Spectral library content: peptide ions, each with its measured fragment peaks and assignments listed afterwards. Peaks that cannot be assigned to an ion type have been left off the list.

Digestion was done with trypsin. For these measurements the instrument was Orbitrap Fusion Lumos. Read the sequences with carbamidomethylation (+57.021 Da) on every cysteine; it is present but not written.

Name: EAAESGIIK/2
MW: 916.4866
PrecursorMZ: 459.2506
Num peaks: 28
102.0549 44 a1
115.0865 6 int AA-CO
129.1021 36 y1-H2O
130.0862 34 y1-NH3
143.0813 5 int AA
147.1126 69 y1
173.0918 68 a2
183.0763 32 b2-H2O
201.0868 60 b2
242.1859 12 y2-H2O
254.1128 10 b3-H2O
258.1448 37 int SGI
260.1964 92 y2
274.1032 6 int ESG
288.1191 6 int AES
345.1420 9 int AESG
371.2302 13 int SGII
373.2816 4 y3
383.1556 11 b4-H2O
387.1859 18 int ESGI
430.3026 27 y4
517.3333 100 y5
527.2139 5 b6-H2O
628.3676 44 y6-H2O
646.3754 71 y6
699.4020 21 y7-H2O
717.4135 69 y7
788.4465 10 y8
Probability correct: 99%

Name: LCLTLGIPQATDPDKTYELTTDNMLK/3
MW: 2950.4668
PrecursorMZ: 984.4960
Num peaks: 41
129.1020 7 y1-H2O
133.0426 5 immonium C(cam)
147.1128 6 y1
187.1439 4 int LT-CO
198.1223 6 int PQ-CO
215.1386 14 int LT
226.1181 29 int PQ
246.1263 23 a2
260.1968 9 y2
272.1598 14 int TLG
274.1213 66 b2
284.1972 5 int LGI
297.1555 17 int PQA
341.1812 10 int PDK
357.1579 24 int CLT-H2O
375.1685 11 int CLT
385.2443 13 int LTLG
387.2047 8 b3
391.2365 4 y3
398.2017 7 int PQAT
470.2431 23 b4-H2O
488.2527 9 b4
505.2799 14 y4
513.2289 47 int PQATD
620.3080 6 y5
640.3488 5 b6-H2O
658.3575 5 b6
721.3517 12 y6
822.4000 15 y7
834.9127 5 y14²⁺
935.4833 12 y8
1064.5250 11 y9
1176.0813 8 y21²⁺
1227.5831 8 y10
1283.1346 5 y23²⁺
1328.6342 13 y11
1456.7312 5 y12
1668.8073 27 y14
2163.0110 14 y19-H2O
2181.0349 100 y19
2464.2241 9 y22
Probability correct: 99%

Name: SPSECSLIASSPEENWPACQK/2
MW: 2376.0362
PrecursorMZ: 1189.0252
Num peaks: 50
133.0429 3 immonium C(cam)
157.0966 8 a2
185.0919 7 b2
227.1025 3 int PE
254.1127 5 b3-H2O
257.1601 2 y2-H2O
258.1458 3 y2-NH3
275.1716 3 y2
289.0959 5 int CQ
296.1238 6 int PSE-H2O
301.1320 3 int NW
314.1329 8 int PSE
329.1259 8 int PAC
343.1449 3 int CSL-H2O
356.1436 4 int PEE
359.0989 3 int SEC-H2O
361.1524 3 int CSL
377.1125 3 int SEC
383.1569 8 b4-H2O
401.1669 10 b4
435.2023 13 y3
457.1836 11 int PACQ
470.1842 12 int PEEN
474.1685 8 int PSEC
474.2354 3 int CSLI
506.2393 5 y4
533.1997 3 a5
543.1851 4 b5-H2O
561.1992 9 b5
586.2699 6 y5-NH3
603.2906 100 y5
630.2125 6 b6-H2O
648.2335 6 b6
656.2668 8 int PEENW
674.2798 7 int PSECSL
733.3133 10 a7
743.3016 17 b7-H2O
761.3143 14 b7
789.3715 19 y6
856.3803 4 b8-H2O
874.3870 3 b8
903.4037 8 y7
1014.4543 2 b10-H2O
1032.4600 4 b10
1241.5291 5 y10-NH3
1258.5479 20 y10
1345.5798 9 b13
1432.6017 6 y12
1503.6447 17 y13
1616.7512 3 y14
Probability correct: 99%